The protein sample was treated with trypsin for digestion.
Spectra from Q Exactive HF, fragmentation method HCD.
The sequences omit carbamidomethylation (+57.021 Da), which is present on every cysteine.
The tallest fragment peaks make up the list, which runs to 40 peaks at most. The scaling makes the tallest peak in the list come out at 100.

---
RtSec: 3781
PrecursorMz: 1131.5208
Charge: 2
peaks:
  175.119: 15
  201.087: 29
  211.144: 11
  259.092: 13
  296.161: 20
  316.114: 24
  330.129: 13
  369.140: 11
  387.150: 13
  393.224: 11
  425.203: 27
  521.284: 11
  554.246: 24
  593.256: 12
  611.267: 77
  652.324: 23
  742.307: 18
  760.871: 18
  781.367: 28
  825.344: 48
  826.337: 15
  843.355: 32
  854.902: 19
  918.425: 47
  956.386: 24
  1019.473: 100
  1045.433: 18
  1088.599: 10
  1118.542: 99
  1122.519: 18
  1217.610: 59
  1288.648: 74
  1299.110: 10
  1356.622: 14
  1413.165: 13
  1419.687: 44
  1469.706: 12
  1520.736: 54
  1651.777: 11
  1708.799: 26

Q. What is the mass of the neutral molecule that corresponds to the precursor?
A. Evaluating 2 × (m/z − 1.00728) gives 2261.027 Da.

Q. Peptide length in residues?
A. It has 20 residues.

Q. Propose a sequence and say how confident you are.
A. (pyro)-QLAEEGMTMAVVTHEMQFAR, probability 0.99

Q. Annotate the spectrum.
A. 175.119 y1; 201.087 internal AE; 259.092 internal EE; 296.161 b3; 316.114 internal EEG; 330.129 internal AEE; 387.150 internal AEEG; 393.224 y3; 425.203 b4; 521.284 y4; 554.246 b5; 593.256 b6-H2O; 611.267 b6; 652.324 y5; 742.307 b7; 760.871 y13^2; 781.367 y6; 825.344 b8-H2O; 826.337 b8-NH3; 843.355 b8; 854.902 y15^2; 918.425 y7; 956.386 b9-H2O; 1019.473 y8; 1045.433 b10; 1118.542 y9; 1122.519 precursor-H2O^2; 1217.610 y10; 1288.648 y11; 1419.687 y12; 1520.736 y13; 1651.777 y14; 1708.799 y15

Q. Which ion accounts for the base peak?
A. Peak m/z 1019.473 -> y8: the last 8 residues (THEMQFAR), charge 1+.

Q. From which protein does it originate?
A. ABC transporter (slr1735, P73721), residues 191 to 210.